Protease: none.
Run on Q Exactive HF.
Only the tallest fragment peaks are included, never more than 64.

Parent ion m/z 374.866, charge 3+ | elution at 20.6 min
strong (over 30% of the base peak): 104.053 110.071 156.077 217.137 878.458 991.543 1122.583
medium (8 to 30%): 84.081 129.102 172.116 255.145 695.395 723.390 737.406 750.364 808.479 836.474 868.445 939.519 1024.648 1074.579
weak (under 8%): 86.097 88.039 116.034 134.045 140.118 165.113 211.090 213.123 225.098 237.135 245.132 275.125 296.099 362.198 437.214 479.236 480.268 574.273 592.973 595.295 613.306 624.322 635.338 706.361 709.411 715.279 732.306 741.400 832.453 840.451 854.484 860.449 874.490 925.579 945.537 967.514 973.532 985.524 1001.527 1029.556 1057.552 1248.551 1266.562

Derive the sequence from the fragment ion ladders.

Given a precursor m/z of 374.866 and a charge of 3+, the neutral mass equals 1121.576 Da.

y series (read from the C-terminus; start 19.018, water plus a proton):
y1 156.077: +137.059 = H
y2 255.145: +99.068 = V
y4 479.236: +224.091 = a gap that fits H + S (order open)
y5 635.338: +156.102 = R
y6 750.364: +115.026 = D
y7 878.458: +128.094 = K
y8 991.543: +113.085 = L/I
Spacing between the final y ion and MH+: 131.04 = M

Series: b; read from: N-terminus; start: a proton (1.007):
b2 245.132: +244.125 = a gap that fits F + P, or L/I + M (order open)
b 868.445: +623.313 = an unresolved gap
b 967.514: +99.069 = V
Last b -> MH+ - H2O (whole peptide): 137.06 = H

Sequence with mass gaps: MLKDR[224.091]VH. L = Leu or Ile.

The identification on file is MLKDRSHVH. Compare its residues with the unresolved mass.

SH accounts for the 224.091 gap (calc. 224.091).
Its calculated mass is 1121.576 Da, and the precursor gives 1121.576.

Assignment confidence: 99%
Explained peaks: [(84.081, "K-NH3 immonium"), (86.097, "L/I immonium"), (88.039, "D immonium"), (104.053, "M immonium"), (110.071, "H immonium"), (156.077, "y1"), (217.137, "a2"), (225.098, "int SH"), (237.135, "y2-H2O"), (245.132, "b2"), (255.145, "y2"), (479.236, "y4"), (480.268, "int RSHV"), (635.338, "y5"), (750.364, "y6"), (840.451, "a7"), (860.449, "y7-H2O"), (868.445, "b7"), (878.458, "y7"), (939.519, "a8"), (967.514, "b8"), (973.532, "y8-H2O"), (991.543, "y8"), (1122.583, "p")]